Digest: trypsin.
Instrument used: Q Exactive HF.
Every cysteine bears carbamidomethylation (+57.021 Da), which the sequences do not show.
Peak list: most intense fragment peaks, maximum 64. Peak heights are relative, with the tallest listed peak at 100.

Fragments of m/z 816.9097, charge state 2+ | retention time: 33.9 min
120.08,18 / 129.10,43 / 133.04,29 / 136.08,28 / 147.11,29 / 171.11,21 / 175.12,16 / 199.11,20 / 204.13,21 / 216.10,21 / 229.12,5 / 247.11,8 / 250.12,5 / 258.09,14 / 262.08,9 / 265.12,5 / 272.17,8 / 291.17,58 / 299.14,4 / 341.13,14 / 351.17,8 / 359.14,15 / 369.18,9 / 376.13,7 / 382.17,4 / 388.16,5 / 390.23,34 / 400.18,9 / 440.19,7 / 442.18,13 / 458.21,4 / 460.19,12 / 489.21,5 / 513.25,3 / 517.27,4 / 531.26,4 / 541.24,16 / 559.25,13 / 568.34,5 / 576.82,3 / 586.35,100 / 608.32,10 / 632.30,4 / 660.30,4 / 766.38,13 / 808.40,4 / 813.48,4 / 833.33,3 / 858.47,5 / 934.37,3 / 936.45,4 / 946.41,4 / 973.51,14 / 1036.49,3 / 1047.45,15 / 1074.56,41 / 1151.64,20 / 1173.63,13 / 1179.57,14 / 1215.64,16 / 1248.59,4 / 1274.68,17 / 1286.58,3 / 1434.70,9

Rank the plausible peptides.
1) TPCTVTCNIPVVSGK | very strong, 99%

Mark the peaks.
* 586.35 = y6
* 291.17 = y3
* 129.10 = y1-H2O
* 1074.56 = y10
* 390.23 = y4
* 133.04 = imm. C(cam)
* 147.11 = y1
* 171.11 = a2
* 204.13 = y2
* 199.11 = b2
* 1274.68 = y12
* 541.24 = b5-H2O
* 359.14 = b3
* 1047.45 = b9
* 341.13 = b3-H2O
* 258.09 = internal PC
* 973.51 = y9
* 1173.63 = y11
* 559.25 = b5
* 442.18 = b4-H2O
* 766.38 = y14^2+
* 460.19 = b4
* 1434.70 = y13
* 262.08 = internal CT
* 376.13 = internal TCN
* 489.21 = internal TCNI
* 388.16 = internal CNI
* 568.34 = y6-H2O
* 660.30 = b6
* 531.26 = a5
* 632.30 = a6
* 813.48 = y8
* 458.21 = internal PCTV
* 934.37 = b8

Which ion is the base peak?
Identity of m/z 586.35: y6 - the last 6 residues (PVVSGK), charge 1+.

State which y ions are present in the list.
y1, y2, y3, y4, y6, y8, y9, y10, y11, y12, y13 and y14.